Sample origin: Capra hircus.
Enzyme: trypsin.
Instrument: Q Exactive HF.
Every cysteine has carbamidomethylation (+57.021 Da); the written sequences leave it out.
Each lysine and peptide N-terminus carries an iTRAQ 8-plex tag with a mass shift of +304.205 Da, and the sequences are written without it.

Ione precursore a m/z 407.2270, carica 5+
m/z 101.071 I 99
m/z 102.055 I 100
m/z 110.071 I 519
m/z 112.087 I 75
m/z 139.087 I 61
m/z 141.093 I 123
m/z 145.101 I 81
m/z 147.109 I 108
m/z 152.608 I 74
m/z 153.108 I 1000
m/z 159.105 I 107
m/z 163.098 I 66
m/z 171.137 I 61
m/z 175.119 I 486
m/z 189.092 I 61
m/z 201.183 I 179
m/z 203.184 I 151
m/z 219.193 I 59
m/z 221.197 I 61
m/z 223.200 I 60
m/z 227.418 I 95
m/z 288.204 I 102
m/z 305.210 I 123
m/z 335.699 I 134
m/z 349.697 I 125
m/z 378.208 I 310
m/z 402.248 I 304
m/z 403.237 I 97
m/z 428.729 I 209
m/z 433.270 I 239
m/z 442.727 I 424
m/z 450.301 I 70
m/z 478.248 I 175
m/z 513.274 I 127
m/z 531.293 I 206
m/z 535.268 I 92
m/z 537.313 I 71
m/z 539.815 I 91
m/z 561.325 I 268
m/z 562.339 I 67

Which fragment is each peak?
175.119 -> y_1, 288.204 -> y_2, 402.248 -> y_3, 531.293 -> y_4, 433.270 -> b_1, 561.325 -> b_2, 349.697 -> b_3++, 378.208 -> b_4++, 442.727 -> b_5++, 478.248 -> b_6++, 535.268 -> b_7++, 513.274 -> y_4-H2O, 101.071 -> Imm-Q, 102.055 -> Imm-E, 110.071 -> Imm-H, 112.087 -> Imm-R-NH3, 305.210 -> tag ion

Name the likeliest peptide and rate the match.
QQHGEANKENIR
ID confidence: 0.99

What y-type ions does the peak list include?
y1, y2, y3 and y4.

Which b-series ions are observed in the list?
b1, b2, b3, b4, b5, b6 and b7.

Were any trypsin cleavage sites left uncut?
1 altogether: after K8.

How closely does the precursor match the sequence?
Compared with the calculated m/z (407.2287), the error amounts to -4.2 ppm.